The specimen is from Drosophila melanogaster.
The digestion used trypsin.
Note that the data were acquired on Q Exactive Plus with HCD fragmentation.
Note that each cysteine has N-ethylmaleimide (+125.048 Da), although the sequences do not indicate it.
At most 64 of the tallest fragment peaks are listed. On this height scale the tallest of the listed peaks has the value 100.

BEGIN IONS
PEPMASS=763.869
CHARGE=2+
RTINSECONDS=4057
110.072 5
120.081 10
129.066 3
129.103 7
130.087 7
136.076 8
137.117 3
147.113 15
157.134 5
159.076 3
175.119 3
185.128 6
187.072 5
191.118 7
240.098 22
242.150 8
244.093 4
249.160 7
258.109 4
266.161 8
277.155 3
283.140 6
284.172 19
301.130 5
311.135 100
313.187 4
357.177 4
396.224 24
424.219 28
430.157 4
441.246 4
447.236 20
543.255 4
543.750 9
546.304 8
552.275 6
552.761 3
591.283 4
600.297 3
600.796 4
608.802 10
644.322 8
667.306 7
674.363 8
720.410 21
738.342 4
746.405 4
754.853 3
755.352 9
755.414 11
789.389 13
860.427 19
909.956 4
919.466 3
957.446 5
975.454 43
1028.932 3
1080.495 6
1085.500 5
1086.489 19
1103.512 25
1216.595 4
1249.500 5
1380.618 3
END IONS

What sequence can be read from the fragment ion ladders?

The precursor appears at m/z 763.869 with charge 2+; its neutral mass is 1525.723 Da.

Stepping through the y ions from the C-terminus, beginning from water plus a proton (19.018):
y1 147.113: +128.095 = K
y2 284.172: +137.059 = H
y3 447.236: +163.064 = Y
y4 546.304: +99.068 = V
y5 674.363: +128.059 = Q
y6 789.389: +115.026 = D
y7 860.427: +71.038 = A
y8 975.454: +115.027 = D
y9 1103.512: +128.058 = Q
y10 1216.595: +113.083 = L/I
The last y ion falls 310.14 short of MH+, which corresponds to maybe F + Y; order not shown

b series from the N-terminal end, starting value H+ (1.007):
b? 240.098: +239.091 = an unread stretch
b? 311.135: +71.037 = A
b? 424.219: +113.084 = L/I
b? 552.275: +128.056 = Q
b? 667.306: +115.031 = D
b? 738.342: +71.036 = A
b? 1080.495: +342.153 = an unread stretch
b? 1380.618: +300.123 = maybe H + Y, or N + W; order not shown
From the final b ion to the whole peptide (MH+ minus water): 128.10 = K

Reading, N- to C-terminus: [239.091]ALQDADQVYHK (unresolved stretches are given as masses). L stands for leucine or isoleucine, which have the same mass.

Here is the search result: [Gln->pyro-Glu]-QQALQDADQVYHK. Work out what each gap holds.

[Gln->pyro-Glu]-QQ weighs 239.091, for the gap of 239.091.
The peptide's calculated mass is 1525.716 Da.

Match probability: 0.99
Marked peaks: b3 at 311.135 | y8 at 975.454 | b4 at 424.219 | y9 at 1103.512 | a4 at 396.224 | b2 at 240.098 | y3 at 447.236 | y7 at 860.427 | y9-17 at 1086.489 | y2 at 284.172 | y1 at 147.113 | y6 at 789.389 | y10^2 at 608.802 | p-17^2 at 755.352 | y9-17^2 at 543.750 | y11^2 at 644.322 | y4 at 546.304 | y5 at 674.363 | y2-18 at 266.161 | immonium Y at 136.076 | int. LQ at 242.150 | y1-18 at 129.103 | y1-17 at 130.087 | b6 at 667.306 | a3 at 283.140 | b5 at 552.275 | int. AL at 185.128 | b10 at 1080.495 | int. AL-28 at 157.134 | y9-18 at 1085.500 | immonium H at 110.072 | int. YH at 301.130 | int. DA at 187.072 | y8-18 at 957.446 | y9-18^2 at 543.255 | int. QALQ at 441.246 | int. LQD at 357.177 | int. QDAD at 430.157 | int. QAL at 313.187 | y10 at 1216.595 | b7 at 738.342 | int. QD at 244.093 | p-18^2 at 754.853 | b12 at 1380.618 | int. DA-28 at 159.076